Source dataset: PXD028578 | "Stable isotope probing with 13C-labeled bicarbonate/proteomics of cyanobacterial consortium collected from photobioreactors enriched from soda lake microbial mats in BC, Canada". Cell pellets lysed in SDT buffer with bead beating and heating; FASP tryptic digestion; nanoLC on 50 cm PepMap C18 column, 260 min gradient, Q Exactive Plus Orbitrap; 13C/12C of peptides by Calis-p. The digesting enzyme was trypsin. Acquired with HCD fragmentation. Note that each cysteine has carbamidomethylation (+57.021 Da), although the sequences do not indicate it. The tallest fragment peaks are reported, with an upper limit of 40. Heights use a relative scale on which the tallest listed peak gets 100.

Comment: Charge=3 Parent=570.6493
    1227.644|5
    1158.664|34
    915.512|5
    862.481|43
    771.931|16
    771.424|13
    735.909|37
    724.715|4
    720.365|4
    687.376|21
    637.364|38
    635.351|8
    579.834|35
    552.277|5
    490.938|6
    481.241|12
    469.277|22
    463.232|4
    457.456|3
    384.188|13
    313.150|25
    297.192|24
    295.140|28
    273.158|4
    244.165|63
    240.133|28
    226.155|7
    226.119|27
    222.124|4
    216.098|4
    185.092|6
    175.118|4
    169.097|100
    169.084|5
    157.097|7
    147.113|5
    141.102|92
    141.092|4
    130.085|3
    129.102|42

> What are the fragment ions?
y1-H2O+ (129.102) | y1-NH3+ (130.085) | a2+ (141.102) | y1+ (147.113) | internal PS-CO (157.097) | b2+ (169.097) | internal PS (185.092) | internal SQ (216.098) | b3-H2O+ (222.124) | internal QP (226.119) | y2-H2O+ (226.155) | b3+ (240.133) | y2+ (244.165) | internal PSQ-H2O (295.140) | internal PAK (297.192) | internal PSQ (313.150) | internal APSQ (384.188) | y4+ (469.277) | internal PAPSQ (481.241) | y14+++ (490.938) | b6+ (552.277) | y11++ (579.834) | y12-NH3++ (635.351) | y6+ (637.364) | y13++ (687.376) | b8+ (720.365) | y14++ (735.909) | y15++ (771.424) | y15++ M+1 (771.931) | y8+ (862.481) | y11+ (1158.664)

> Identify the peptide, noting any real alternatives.
APAPSQPAKPQPAPQPK [high]